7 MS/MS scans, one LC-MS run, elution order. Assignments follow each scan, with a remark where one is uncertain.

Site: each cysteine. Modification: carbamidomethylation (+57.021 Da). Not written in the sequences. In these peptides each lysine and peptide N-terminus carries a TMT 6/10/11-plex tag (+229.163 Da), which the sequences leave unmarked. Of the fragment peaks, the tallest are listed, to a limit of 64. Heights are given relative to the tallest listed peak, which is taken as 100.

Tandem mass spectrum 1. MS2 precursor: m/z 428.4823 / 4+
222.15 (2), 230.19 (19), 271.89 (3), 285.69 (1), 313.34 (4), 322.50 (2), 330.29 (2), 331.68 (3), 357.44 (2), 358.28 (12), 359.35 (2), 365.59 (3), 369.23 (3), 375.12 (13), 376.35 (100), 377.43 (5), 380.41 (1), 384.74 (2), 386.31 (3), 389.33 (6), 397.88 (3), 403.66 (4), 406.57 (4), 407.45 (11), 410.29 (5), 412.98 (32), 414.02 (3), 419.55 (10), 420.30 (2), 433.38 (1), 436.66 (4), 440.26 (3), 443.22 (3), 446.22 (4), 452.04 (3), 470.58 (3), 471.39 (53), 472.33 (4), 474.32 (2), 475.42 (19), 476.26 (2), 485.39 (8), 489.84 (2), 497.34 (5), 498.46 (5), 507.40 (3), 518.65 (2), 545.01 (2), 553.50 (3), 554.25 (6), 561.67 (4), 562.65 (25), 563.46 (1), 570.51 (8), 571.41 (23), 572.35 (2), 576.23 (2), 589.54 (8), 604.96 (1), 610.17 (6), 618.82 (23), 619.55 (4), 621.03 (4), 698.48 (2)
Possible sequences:
#1 QLVQEQENVK and a calcium ion in place of two protons (+37.947 Da), position not fixed by the fragments - fairly confident
Peaks accounted for:
222.15 2 unassigned
230.19 19 unassigned
271.89 3 unassigned
285.69 1 unassigned
313.34 4 unassigned
322.50 2 unassigned
330.29 2 a1
331.68 3 unassigned
357.44 2 unassigned
358.28 12 b1
359.35 2 unassigned
365.59 3 unassigned
369.23 3 unassigned
375.12 13 unassigned
376.35 100 y1
377.43 5 y1 iso1
380.41 1 unassigned
384.74 2 unassigned
386.31 3 unassigned
389.33 6 unassigned
397.88 3 unassigned
403.66 4 unassigned
406.57 4 unassigned
407.45 11 unassigned
410.29 5 unassigned
412.98 32 unassigned
414.02 3 unassigned
419.55 10 unassigned
420.30 2 unassigned
433.38 1 unassigned
436.66 4 unassigned
440.26 3 unassigned
443.22 3 unassigned
446.22 4 unassigned
452.04 3 unassigned
470.58 3 unassigned
471.39 53 b2
472.33 4 b2 iso1
474.32 2 unassigned
475.42 19 y2
476.26 2 y2 iso1
485.39 8 unassigned
489.84 2 unassigned
497.34 5 unassigned
498.46 5 unassigned
507.40 3 y6^2
518.65 2 unassigned
545.01 2 unassigned
553.50 3 unassigned
554.25 6 unassigned
561.67 4 unassigned
562.65 25 unassigned
563.46 1 unassigned
570.51 8 b3
571.41 23 y7^2 or y3-H2O
572.35 2 unassigned
576.23 2 unassigned
589.54 8 y3
604.96 1 unassigned
610.17 6 unassigned
618.82 23 b8^2
619.55 4 unassigned
621.03 4 unassigned
698.48 2 b4

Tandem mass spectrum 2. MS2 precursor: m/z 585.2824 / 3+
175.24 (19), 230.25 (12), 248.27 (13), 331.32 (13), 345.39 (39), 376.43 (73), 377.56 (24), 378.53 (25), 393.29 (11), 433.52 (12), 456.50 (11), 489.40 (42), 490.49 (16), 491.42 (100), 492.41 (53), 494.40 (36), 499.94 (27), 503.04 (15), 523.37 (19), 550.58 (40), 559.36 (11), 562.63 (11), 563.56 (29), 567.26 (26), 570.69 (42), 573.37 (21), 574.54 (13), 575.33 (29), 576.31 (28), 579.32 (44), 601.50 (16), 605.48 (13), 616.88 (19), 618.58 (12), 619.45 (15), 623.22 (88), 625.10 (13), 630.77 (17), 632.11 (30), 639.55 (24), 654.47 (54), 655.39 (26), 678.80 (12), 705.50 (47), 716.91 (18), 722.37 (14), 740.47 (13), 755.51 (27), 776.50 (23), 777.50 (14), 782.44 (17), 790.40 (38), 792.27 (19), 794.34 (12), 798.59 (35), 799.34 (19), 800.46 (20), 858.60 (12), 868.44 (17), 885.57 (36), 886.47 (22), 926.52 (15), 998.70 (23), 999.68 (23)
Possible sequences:
#1 DFFTAGSPGETAFR, carrying a sodium ion in place of a proton (+21.982 Da) at an undetermined site - fairly confident
Peaks accounted for:
175.24 19 y1
230.25 12 unassigned
248.27 13 unassigned
331.32 13 unassigned
345.39 39 b1
376.43 73 unassigned
377.56 24 unassigned
378.53 25 unassigned
393.29 11 y3
433.52 12 unassigned
456.50 11 unassigned
489.40 42 unassigned
490.49 16 unassigned
491.42 100 unassigned
492.41 53 unassigned
494.40 36 y4
499.94 27 unassigned
503.04 15 unassigned
523.37 19 unassigned
550.58 40 unassigned
559.36 11 unassigned
562.63 11 unassigned
563.56 29 unassigned
567.26 26 unassigned
570.69 42 unassigned
573.37 21 unassigned
574.54 13 unassigned
575.33 29 unassigned
576.31 28 unassigned
579.32 44 prec-H2O^3
601.50 16 unassigned
605.48 13 unassigned
616.88 19 unassigned
618.58 12 unassigned
619.45 15 unassigned
623.22 88 unassigned
625.10 13 unassigned
630.77 17 unassigned
632.11 30 y12^2
639.55 24 b3
654.47 54 unassigned
655.39 26 unassigned
678.80 12 unassigned
705.50 47 y13^2
716.91 18 b12^2
722.37 14 unassigned
740.47 13 b4
755.51 27 unassigned
776.50 23 unassigned
777.50 14 unassigned
782.44 17 unassigned
790.40 38 b13^2
792.27 19 unassigned
794.34 12 unassigned
798.59 35 unassigned
799.34 19 y7
800.46 20 unassigned
858.60 12 unassigned
868.44 17 unassigned
885.57 36 unassigned
886.47 22 unassigned
926.52 15 unassigned
998.70 23 unassigned
999.68 23 unassigned

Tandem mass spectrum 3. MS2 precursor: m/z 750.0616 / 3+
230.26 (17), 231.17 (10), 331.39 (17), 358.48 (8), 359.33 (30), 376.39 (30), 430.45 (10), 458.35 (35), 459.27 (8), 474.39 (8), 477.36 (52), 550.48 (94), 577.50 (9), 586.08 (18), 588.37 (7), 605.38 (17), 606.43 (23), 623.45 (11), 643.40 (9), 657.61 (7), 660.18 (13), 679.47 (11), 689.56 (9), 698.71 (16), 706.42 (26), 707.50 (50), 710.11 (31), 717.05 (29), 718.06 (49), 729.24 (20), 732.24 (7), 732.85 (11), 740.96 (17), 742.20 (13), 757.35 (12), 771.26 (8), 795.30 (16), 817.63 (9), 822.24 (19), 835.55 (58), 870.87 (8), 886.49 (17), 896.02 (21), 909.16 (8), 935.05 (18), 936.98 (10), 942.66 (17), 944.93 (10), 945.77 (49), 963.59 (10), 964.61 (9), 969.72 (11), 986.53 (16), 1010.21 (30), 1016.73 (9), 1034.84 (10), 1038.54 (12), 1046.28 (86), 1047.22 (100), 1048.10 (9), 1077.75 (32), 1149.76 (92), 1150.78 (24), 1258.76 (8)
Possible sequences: not identified

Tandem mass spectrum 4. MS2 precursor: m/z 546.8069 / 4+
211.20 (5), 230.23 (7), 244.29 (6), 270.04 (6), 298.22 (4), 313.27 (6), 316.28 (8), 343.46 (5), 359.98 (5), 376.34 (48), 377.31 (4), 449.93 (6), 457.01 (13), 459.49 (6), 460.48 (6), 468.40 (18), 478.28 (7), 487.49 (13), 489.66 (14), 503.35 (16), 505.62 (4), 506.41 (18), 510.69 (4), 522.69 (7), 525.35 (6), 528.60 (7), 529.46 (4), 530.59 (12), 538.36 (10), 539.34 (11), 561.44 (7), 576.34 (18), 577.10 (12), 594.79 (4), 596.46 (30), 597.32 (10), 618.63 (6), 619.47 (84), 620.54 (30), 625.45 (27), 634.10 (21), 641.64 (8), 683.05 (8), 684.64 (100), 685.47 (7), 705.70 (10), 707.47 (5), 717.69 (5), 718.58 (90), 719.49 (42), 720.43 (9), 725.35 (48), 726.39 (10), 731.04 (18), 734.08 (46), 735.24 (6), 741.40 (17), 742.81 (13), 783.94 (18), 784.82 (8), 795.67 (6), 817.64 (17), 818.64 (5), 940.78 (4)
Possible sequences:
#1 YLIVVTDGHPLEGYK with a sodium ion in place of a proton (+21.982 Da); the site is not settled - fairly confident
Peaks accounted for:
211.20 5 unassigned
230.23 7 unassigned
244.29 6 unassigned
270.04 6 unassigned
298.22 4 unassigned
313.27 6 unassigned
316.28 8 unassigned
343.46 5 unassigned
359.98 5 unassigned
376.34 48 y1
377.31 4 y1 iso1
449.93 6 unassigned
457.01 13 y10^3
459.49 6 unassigned
460.48 6 unassigned
468.40 18 y6^2
478.28 7 unassigned
487.49 13 unassigned
489.66 14 y11^3
503.35 16 unassigned
505.62 4 unassigned
506.41 18 b2
510.69 4 unassigned
522.69 7 unassigned
525.35 6 unassigned
528.60 7 unassigned
529.46 4 unassigned
530.59 12 unassigned
538.36 10 unassigned
539.34 11 y2
561.44 7 unassigned
576.34 18 unassigned
577.10 12 unassigned
594.79 4 unassigned
596.46 30 y3
597.32 10 y3 iso1
618.63 6 unassigned
619.47 84 b3
620.54 30 b3 iso1
625.45 27 b9^2
634.10 21 y9^2
641.64 8 unassigned
683.05 8 unassigned
684.64 100 y10^2
685.47 7 unassigned
705.70 10 unassigned
707.47 5 y4-H2O
717.69 5 unassigned
718.58 90 b4
719.49 42 b4 iso1
720.43 9 unassigned
725.35 48 y4
726.39 10 y4 iso1
731.04 18 unassigned
734.08 46 y11^2
735.24 6 unassigned
741.40 17 unassigned
742.81 13 unassigned
783.94 18 unassigned
784.82 8 unassigned
795.67 6 unassigned
817.64 17 b5
818.64 5 b5 iso1
940.78 4 unassigned

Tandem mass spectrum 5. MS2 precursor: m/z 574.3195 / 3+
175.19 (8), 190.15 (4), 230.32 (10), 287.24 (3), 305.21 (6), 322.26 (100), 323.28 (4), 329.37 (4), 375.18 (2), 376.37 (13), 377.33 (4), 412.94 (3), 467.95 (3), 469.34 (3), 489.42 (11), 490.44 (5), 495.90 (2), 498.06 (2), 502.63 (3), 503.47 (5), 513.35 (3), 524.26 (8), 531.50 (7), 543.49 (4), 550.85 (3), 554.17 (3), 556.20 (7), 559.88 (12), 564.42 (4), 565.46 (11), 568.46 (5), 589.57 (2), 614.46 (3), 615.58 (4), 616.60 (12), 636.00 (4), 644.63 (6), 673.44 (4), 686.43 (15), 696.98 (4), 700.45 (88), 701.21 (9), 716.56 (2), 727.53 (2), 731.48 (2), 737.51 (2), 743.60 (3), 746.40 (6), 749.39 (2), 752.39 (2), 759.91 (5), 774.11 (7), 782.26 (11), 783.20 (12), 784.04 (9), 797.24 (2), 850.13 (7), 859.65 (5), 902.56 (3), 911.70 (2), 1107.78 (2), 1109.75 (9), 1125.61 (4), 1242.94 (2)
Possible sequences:
#1 VTTISAGLIYEFR and a sodium ion in place of a proton (+21.982 Da), position not fixed by the fragments - fairly confident
Peaks accounted for:
175.19 8 y1
190.15 4 unassigned
230.32 10 unassigned
287.24 3 unassigned
305.21 6 y2-NH3
322.26 100 y2
323.28 4 unassigned
329.37 4 b1
375.18 2 unassigned
376.37 13 unassigned
377.33 4 unassigned
412.94 3 unassigned
467.95 3 unassigned
469.34 3 unassigned
489.42 11 unassigned
490.44 5 unassigned
495.90 2 y8^2
498.06 2 unassigned
502.63 3 unassigned
503.47 5 a3
513.35 3 b3-H2O
524.26 8 unassigned
531.50 7 b3
543.49 4 b9^2
550.85 3 unassigned
554.17 3 unassigned
556.20 7 unassigned
559.88 12 unassigned
564.42 4 unassigned
565.46 11 unassigned
568.46 5 unassigned
589.57 2 unassigned
614.46 3 unassigned
615.58 4 unassigned
616.60 12 unassigned
636.00 4 unassigned
644.63 6 b4
673.44 4 unassigned
686.43 15 unassigned
696.98 4 y12^2
700.45 88 b11^2
701.21 9 unassigned
716.56 2 unassigned
727.53 2 unassigned
731.48 2 unassigned
737.51 2 unassigned
743.60 3 unassigned
746.40 6 unassigned
749.39 2 y5
752.39 2 unassigned
759.91 5 unassigned
774.11 7 b12^2
782.26 11 unassigned
783.20 12 unassigned
784.04 9 unassigned
797.24 2 unassigned
850.13 7 unassigned
859.65 5 b7
902.56 3 unassigned
911.70 2 unassigned
1107.78 2 unassigned
1109.75 9 unassigned
1125.61 4 unassigned
1242.94 2 unassigned

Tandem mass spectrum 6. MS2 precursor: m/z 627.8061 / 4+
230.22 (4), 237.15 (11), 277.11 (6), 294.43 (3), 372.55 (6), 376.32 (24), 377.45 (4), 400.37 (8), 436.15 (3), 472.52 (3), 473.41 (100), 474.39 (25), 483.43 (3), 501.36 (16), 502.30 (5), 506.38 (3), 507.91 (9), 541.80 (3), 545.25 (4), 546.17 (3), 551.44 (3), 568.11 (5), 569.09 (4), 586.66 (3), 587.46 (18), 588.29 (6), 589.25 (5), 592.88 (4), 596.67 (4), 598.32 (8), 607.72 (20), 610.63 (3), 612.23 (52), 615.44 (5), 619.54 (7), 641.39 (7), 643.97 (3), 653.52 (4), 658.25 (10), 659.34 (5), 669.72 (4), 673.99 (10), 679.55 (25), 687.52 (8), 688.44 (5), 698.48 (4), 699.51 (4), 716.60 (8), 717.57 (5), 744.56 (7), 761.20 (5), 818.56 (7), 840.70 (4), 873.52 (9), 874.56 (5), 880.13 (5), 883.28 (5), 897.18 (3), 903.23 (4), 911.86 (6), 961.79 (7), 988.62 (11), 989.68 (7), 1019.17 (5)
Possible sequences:
#1 GITWGEDTLM(ox)EYLENPK with a calcium ion in place of two protons (+37.947 Da) (unlocalised) - fairly confident
Peaks accounted for:
230.22 4 unassigned
237.15 11 y2^2
277.11 6 unassigned
294.43 3 unassigned
372.55 6 unassigned
376.32 24 y1
377.45 4 y1 iso1
400.37 8 b2
436.15 3 unassigned
472.52 3 unassigned
473.41 100 y2
474.39 25 y2 iso1
483.43 3 b3-H2O
501.36 16 b3
502.30 5 b3 iso1
506.38 3 unassigned
507.91 9 unassigned
541.80 3 unassigned
545.25 4 unassigned
546.17 3 unassigned
551.44 3 unassigned
568.11 5 unassigned
569.09 4 unassigned
586.66 3 unassigned
587.46 18 y3
588.29 6 y3 iso1
589.25 5 unassigned
592.88 4 unassigned
596.67 4 unassigned
598.32 8 unassigned
607.72 20 unassigned
610.63 3 unassigned
612.23 52 unassigned
615.44 5 unassigned
619.54 7 unassigned
641.39 7 unassigned
643.97 3 unassigned
653.52 4 unassigned
658.25 10 unassigned
659.34 5 unassigned
669.72 4 unassigned
673.99 10 unassigned
679.55 25 unassigned
687.52 8 b4
688.44 5 unassigned
698.48 4 y4-H2O
699.51 4 unassigned
716.60 8 y4
717.57 5 y4 iso1
744.56 7 b5
761.20 5 unassigned
818.56 7 y11^2
840.70 4 unassigned
873.52 9 b6
874.56 5 b6 iso1
880.13 5 unassigned
883.28 5 unassigned
897.18 3 unassigned
903.23 4 unassigned
911.86 6 unassigned
961.79 7 unassigned
988.62 11 b7
989.68 7 b7 iso1
1019.17 5 unassigned

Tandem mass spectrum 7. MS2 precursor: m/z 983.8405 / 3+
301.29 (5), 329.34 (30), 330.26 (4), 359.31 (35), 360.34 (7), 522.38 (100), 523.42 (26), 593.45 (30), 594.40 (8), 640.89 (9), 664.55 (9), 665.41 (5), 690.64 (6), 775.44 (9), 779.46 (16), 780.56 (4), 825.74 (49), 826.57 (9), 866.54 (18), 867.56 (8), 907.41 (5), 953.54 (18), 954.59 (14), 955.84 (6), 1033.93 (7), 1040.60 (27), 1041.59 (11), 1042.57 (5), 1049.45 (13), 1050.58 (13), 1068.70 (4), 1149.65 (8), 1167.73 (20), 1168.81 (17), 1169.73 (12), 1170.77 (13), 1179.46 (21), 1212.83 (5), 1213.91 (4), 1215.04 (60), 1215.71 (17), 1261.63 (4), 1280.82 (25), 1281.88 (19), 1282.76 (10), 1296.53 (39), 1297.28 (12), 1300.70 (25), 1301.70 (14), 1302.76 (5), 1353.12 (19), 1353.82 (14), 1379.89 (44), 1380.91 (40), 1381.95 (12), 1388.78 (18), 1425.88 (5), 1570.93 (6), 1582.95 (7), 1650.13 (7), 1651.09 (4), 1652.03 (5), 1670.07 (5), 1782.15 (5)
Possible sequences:
#1 VPPETIDSVIVGNVMQ(deam)SSSDAAYLAR - leaning
#2 VPPETIDSVIVGN(deam)VMQSSSDAAYLAR - doubtful
Peaks accounted for for the leading candidate:
301.29 5 a1
329.34 30 b1
330.26 4 unassigned
359.31 35 y3
360.34 7 y3 iso1
522.38 100 y4
523.42 26 unassigned
593.45 30 y5
594.40 8 y5 iso1
640.89 9 unassigned
664.55 9 y6
665.41 5 y6 iso1
690.64 6 b11^2
775.44 9 unassigned
779.46 16 y7
780.56 4 y7 iso1
825.74 49 b14^2
826.57 9 unassigned
866.54 18 y8
867.56 8 y8 iso1
907.41 5 unassigned
953.54 18 y9
954.59 14 y9 iso1
955.84 6 b16^2
1033.93 7 unassigned
1040.60 27 y10
1041.59 11 y10 iso1
1042.57 5 unassigned
1049.45 13 unassigned
1050.58 13 unassigned
1068.70 4 b8
1149.65 8 y22^2 or b9-H2O
1167.73 20 b9
1168.81 17 b9 iso1
1169.73 12 unassigned
1170.77 13 unassigned
1179.46 21 b21^2
1212.83 5 unassigned
1213.91 4 unassigned
1215.04 60 b22^2
1215.71 17 unassigned
1261.63 4 unassigned
1280.82 25 b10
1281.88 19 b10 iso1
1282.76 10 unassigned
1296.53 39 b23^2
1297.28 12 unassigned
1300.70 25 y12
1301.70 14 y12 iso1
1302.76 5 unassigned
1353.12 19 b24^2
1353.82 14 unassigned
1379.89 44 b11
1380.91 40 b11 iso1
1381.95 12 unassigned
1388.78 18 unassigned
1425.88 5 unassigned
1570.93 6 y15
1582.95 7 unassigned
1650.13 7 b14
1651.09 4 b14 iso1
1652.03 5 unassigned
1670.07 5 y16
1782.15 5 unassigned

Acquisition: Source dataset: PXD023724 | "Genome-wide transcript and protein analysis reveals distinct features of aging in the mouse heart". The material is from Mus musculus. Whole hearts lysed in SDS buffer, reduced/alkylated, methanol/chloroform precipitated, Lys-C/trypsin digested, TMT 10-plex labelled, basic reversed-phase fractionated into 24 fractions, LC-MS/MS on Orbitrap Fusion. Sample details: strain: Diversity Outbred; material: heart; mixed in run: 10 mice of ages 6, 12 and 18 months, both sexes. Proteins were digested with trypsin. Fragment spectra were generated by CID and measured on Orbitrap Fusion. Expect fragment mass errors of up to 0.5 m/z.